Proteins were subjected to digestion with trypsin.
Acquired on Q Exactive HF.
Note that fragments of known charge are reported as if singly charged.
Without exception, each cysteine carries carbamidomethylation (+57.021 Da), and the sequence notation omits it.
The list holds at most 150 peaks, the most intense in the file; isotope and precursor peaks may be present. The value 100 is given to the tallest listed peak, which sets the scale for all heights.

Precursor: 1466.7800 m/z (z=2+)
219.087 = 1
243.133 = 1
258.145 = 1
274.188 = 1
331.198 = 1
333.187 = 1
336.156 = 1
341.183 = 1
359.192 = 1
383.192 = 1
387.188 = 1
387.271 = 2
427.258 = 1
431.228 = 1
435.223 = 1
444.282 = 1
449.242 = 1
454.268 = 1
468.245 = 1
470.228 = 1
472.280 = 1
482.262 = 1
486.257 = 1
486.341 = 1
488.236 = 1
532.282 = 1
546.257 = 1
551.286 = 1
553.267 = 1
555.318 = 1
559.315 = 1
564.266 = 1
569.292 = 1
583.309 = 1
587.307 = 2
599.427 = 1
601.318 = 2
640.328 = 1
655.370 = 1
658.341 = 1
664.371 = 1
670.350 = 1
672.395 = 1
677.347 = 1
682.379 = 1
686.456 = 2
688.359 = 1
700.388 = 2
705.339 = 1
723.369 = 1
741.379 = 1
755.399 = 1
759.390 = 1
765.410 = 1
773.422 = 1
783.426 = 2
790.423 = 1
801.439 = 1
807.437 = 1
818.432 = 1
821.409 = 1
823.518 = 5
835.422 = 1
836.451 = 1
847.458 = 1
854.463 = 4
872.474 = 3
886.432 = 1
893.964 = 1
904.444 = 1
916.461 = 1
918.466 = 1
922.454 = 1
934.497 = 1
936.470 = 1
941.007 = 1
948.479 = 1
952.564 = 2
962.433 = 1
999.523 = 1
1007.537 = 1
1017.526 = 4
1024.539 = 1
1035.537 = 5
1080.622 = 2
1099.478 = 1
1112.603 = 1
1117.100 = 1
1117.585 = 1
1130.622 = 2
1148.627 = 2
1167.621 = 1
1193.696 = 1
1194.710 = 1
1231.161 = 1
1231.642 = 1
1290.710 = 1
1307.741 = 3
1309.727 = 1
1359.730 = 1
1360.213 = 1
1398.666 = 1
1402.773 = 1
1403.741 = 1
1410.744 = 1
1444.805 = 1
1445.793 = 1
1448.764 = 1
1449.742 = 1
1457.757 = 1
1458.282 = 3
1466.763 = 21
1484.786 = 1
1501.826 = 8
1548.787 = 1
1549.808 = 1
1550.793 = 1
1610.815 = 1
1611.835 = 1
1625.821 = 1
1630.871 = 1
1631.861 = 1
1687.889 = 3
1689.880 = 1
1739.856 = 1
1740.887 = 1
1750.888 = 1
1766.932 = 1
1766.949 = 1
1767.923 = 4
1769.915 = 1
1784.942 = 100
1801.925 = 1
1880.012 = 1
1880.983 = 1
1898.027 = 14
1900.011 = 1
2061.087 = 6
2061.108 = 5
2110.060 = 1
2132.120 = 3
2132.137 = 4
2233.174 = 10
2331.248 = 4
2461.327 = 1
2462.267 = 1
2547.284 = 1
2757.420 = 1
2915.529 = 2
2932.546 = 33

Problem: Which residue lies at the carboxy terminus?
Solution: Arginine (R)

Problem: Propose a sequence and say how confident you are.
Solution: LTSGIEVTAYIPGEGHNLQEHSIVLVR
P(correct): 0.98

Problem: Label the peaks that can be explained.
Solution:
m/z 243.133: internal-IE
m/z 258.145: internal-SGI
m/z 274.188: y(2)
m/z 331.198: a(4)
m/z 336.156: internal-TAY
m/z 341.183: b(4)-H2O
m/z 359.192: b(4)
m/z 387.188: internal-SGIE
m/z 387.271: y(3)
m/z 431.228: internal-YIPG
m/z 435.223: internal-VTAY
m/z 444.282: a(5)
m/z 449.242: internal-TAYI
m/z 454.268: b(5)-H2O
m/z 472.280: b(5)
m/z 486.341: y(4)
m/z 583.309: b(6)-H2O
m/z 599.427: y(5)
m/z 601.318: b(6)
m/z 672.395: a(7)
m/z 682.379: b(7)-H2O
m/z 686.456: y(6)
m/z 700.388: b(7)
m/z 783.426: b(8)-H2O
m/z 801.439: b(8)
m/z 823.518: y(7)
m/z 854.463: b(9)-H2O
m/z 872.474: b(9)
m/z 918.466: b(18)-NH3^2+
m/z 941.007: y(17)-NH3^2+
m/z 952.564: y(8)
m/z 1007.537: a(10)
m/z 1017.526: b(10)-H2O
m/z 1035.537: b(10)
m/z 1080.622: y(9)
m/z 1117.100: y(20)^2+
m/z 1130.622: b(11)-H2O
m/z 1148.627: b(11)
m/z 1193.696: y(10)
m/z 1231.161: y(22)^2+
m/z 1290.710: y(11)-NH3
m/z 1307.741: y(11)
m/z 1359.730: y(25)^2+
m/z 1444.805: y(12)
m/z 1457.757: precursor-H2O^2+
m/z 1458.282: precursor-NH3^2+
m/z 1484.786: y(13)-NH3
m/z 1501.826: y(13)
m/z 1625.821: b(16)
m/z 1630.871: y(14)
m/z 1631.861: y(14) iso1
m/z 1687.889: y(15)
m/z 1739.856: b(17)
m/z 1766.932: y(16)-H2O
m/z 1767.923: y(16)-NH3
m/z 1784.942: y(16)
m/z 1880.012: y(17)-H2O
m/z 1880.983: y(17)-NH3
m/z 1898.027: y(17)
m/z 2061.087: y(18)
m/z 2110.060: b(20)
m/z 2132.120: y(19)
m/z 2233.174: y(20)
m/z 2932.546: precursor

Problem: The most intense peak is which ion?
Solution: The ion y(16) accounts for m/z 1784.942: the last 16 residues (PGEGHNLQEHSIVLVR), charge 1+.